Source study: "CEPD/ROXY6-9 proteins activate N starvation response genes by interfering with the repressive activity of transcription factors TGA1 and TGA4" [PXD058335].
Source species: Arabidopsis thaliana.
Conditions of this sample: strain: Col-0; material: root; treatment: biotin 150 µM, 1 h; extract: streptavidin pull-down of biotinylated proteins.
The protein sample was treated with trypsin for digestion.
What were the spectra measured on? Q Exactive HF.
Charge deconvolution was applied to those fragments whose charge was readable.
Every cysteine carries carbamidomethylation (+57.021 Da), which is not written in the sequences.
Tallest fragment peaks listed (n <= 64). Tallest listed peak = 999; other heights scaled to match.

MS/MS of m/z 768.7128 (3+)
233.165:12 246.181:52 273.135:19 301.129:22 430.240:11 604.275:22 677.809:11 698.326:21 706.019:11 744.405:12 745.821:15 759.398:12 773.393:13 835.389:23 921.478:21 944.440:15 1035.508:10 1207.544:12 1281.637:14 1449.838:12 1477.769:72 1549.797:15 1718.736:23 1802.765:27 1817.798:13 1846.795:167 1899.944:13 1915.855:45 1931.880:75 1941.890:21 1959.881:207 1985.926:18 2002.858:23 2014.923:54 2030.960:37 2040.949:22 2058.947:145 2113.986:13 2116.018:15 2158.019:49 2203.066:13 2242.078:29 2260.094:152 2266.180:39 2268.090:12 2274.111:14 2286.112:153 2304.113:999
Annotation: none made
Putative peptide: no peptide assigned
Precursor neutral mass: 2303.117 Da